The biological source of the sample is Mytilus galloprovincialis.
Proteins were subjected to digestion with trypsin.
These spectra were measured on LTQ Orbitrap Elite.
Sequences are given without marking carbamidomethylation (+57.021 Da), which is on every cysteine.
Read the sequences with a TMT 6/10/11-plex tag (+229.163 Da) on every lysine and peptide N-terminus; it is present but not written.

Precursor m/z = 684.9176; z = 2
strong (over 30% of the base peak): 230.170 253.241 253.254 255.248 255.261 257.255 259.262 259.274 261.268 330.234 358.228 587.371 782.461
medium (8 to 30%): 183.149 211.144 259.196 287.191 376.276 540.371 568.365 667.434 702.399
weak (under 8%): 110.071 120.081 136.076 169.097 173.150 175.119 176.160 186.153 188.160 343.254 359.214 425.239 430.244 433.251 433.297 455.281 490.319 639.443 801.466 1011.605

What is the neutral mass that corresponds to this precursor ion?
1367.821 Da, from (m/z − 1.00728) × 2.

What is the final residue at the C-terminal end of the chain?
Lysine, i.e. K.

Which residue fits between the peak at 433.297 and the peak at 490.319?
The step is 57.022; glycine (G) has residue mass 57.021 and matches it.

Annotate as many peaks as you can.
intact tag = 230.170, a_1 = 259.196, b_1 = 287.191, a_2 = 330.234, b_2 = 358.228, y_1 = 376.276, int. PLVD = 425.239, y_2 = 433.297, b_3 = 455.281, y_3 = 490.319, a_4 = 540.371, b_4 = 568.365, y_4 = 587.371, a_5 = 639.443, b_5 = 667.434, y_5 = 702.399, b_6 = 782.461, y_6 = 801.466, y_8 = 1011.605

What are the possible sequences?
GAPLVDPGGK
Confidence: 0.99

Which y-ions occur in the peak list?
y1, y2, y3, y4, y5, y6 and y8.

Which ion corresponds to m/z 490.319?
The ion at m/z 490.319 is y_3, corresponding to the last 3 residues (GGK), charge 1+.

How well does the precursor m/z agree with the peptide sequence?
Calculated m/z 684.9162 implies an error of +2.0 ppm.